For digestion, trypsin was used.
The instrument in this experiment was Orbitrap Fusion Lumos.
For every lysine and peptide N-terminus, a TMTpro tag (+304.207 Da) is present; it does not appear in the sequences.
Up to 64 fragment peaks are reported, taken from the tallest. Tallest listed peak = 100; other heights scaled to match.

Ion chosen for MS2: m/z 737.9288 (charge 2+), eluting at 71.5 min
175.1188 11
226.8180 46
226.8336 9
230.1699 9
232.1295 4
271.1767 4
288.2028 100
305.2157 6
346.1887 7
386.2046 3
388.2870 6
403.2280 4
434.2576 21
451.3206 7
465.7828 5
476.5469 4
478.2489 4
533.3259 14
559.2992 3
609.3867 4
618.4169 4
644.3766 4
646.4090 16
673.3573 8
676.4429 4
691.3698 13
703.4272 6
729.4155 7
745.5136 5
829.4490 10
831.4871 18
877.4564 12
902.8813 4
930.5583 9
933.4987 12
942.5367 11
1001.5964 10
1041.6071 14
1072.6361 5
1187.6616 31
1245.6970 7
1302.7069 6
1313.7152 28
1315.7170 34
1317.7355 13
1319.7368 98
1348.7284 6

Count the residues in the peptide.
Residues: 11.

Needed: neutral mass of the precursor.
Applying (m/z − 1.00728) × 2 yields 1473.843 Da.

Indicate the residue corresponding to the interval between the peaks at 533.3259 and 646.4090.
Difference 113.0831, in line with leucine or isoleucine (L/I) (residue mass 113.0841).

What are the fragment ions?
175.1188 y1; 271.1767 y2-NH3; 288.2028 y2; 305.2157 intact tag; 386.2046 y3-NH3; 403.2280 y3; 434.2576 b1; 533.3259 b2; 618.4169 a3; 644.3766 y6; 646.4090 b3; 703.4272 b4; 729.4155 precursor-NH3 2+; 829.4490 y8; 831.4871 b5; 930.5583 b6; 942.5367 y9; 1001.5964 b7; 1041.6071 y10; 1072.6361 b8; 1187.6616 b9

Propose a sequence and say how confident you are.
{"Q(deam)VIGQVAADLR": 0.99}

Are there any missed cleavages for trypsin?
Missed cleavages: none.

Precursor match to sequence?
With a calculated m/z of 737.9311, the error comes to -3.1 ppm.

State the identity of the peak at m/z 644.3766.
The signal at m/z 644.3766 is annotated y6: the last 6 residues (VAADLR), charge 1+.

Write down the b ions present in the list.
b1, b2, b3, b4, b5, b6, b7, b8 and b9.